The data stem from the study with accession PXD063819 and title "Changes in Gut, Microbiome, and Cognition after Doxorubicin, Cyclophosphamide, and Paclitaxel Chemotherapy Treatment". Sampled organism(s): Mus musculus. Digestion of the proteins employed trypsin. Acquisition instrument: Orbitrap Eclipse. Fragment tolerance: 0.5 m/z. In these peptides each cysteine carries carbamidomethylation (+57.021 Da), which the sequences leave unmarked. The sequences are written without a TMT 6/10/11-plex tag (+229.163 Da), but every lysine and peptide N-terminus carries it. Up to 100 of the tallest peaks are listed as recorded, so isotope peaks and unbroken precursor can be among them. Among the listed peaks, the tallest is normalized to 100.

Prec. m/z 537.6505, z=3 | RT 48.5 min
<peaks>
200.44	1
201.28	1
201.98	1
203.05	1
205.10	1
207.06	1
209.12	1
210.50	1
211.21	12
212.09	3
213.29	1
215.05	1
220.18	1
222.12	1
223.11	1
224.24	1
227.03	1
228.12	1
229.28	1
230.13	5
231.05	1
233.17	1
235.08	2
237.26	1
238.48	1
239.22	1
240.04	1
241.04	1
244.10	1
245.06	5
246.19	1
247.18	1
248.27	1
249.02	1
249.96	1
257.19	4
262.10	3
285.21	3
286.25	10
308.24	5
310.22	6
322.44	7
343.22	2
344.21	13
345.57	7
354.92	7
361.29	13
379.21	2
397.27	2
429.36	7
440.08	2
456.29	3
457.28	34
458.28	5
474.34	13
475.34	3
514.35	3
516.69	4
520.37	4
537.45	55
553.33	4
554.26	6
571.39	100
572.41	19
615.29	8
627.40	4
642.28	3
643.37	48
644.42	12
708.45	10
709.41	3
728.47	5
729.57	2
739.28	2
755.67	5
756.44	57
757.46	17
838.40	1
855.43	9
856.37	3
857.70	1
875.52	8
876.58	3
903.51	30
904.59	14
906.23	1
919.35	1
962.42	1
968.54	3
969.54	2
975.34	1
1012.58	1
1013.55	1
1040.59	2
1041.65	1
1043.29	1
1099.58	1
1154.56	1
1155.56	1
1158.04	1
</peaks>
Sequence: NLWLFHPIVSR - 99%
PTMs: only the fixed ones
Elemental formula: C75[13C]4H120N19[15N]O16
Explained intensity: 72%
Backbone bonds with an ion: 9 of 10
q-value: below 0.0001
Protein match: N-fatty-acyl-amino acid synthase/hydrolase PM20D1 (Pm20d1, Q8C165)
Species: Mus musculus
Observed mass: 1609.930 Da
Residues whose order the peaks leave open: S10-R11
Peak assignments: 245.06 -> y2-NH3; 262.10 -> y2; 286.25 -> y5++; 343.22 -> y3-H2O; 344.21 -> b1; 354.92 -> y6++; 361.29 -> y3; 429.36 -> a2; 456.29 -> y4-H2O; 457.28 -> b2; 458.28 -> b2 M+1; 474.34 -> y4; 475.34 -> y4 M+1; 553.33 -> y5-H2O; 571.39 -> y5; 572.41 -> y5 M+1; 615.29 -> a3; 643.37 -> b3; 644.42 -> b3 M+1; 708.45 -> y6; 709.41 -> y6 M+1; 728.47 -> a4; 756.44 -> b4; 757.46 -> b4 M+1; 855.43 -> y7; 856.37 -> y7 M+1; 903.51 -> b5; 904.59 -> b5 M+1; 968.54 -> y8; 969.54 -> y8 M+1